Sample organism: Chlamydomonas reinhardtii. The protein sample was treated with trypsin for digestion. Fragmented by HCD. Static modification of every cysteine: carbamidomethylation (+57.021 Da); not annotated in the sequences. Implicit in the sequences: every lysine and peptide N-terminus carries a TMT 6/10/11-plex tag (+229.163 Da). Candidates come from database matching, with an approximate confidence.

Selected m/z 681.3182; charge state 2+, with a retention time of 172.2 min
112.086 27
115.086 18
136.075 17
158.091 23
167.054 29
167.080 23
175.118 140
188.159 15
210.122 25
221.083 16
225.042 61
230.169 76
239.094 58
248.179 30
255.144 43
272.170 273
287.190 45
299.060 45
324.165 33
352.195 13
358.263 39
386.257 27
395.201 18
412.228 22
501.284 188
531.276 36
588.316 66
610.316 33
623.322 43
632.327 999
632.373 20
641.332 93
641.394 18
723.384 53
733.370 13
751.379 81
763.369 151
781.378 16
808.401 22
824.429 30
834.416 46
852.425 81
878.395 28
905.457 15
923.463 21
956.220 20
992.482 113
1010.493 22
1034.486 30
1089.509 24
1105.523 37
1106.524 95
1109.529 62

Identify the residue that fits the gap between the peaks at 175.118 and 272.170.
The two peaks differ by 97.052; this matches proline (P), residue mass 97.053.

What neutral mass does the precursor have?
The neutral mass is 1360.622 Da, from (m/z − 1.00728) × 2.

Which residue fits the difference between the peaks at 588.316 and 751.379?
The gap equals 163.063 and corresponds to tyrosine (Y), which has a residue mass of 163.063.

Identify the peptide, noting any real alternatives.
GVDSYTAS(ph)PR
Confidence: 99%

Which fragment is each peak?
632.327 = precursor-H3PO4^2, 272.170 = y2, 501.284 = b3, 763.369 = y7-H3PO4, 175.118 = y1, 992.482 = b8-H3PO4, 852.425 = b6, 751.379 = b5, 230.169 = intact tag, 588.316 = b4, 723.384 = a5, 834.416 = b6-H2O, 287.190 = b1, 255.144 = y2-NH3, 358.263 = a2, 824.429 = a6, 878.395 = y8-H3PO4, 386.257 = b2, 112.086 = immonium R-NH3, 158.091 = y1-NH3, 412.228 = y4-H3PO4, 923.463 = b7, 136.075 = immonium Y, 905.457 = b7-H2O, 733.370 = b5-H2O

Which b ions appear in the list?
b1, b2, b3, b4, b5, b6 and b7.

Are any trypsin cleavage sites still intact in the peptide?
Zero missed sites.

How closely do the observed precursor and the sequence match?
The expected m/z is 681.3186, making the error -0.6 ppm.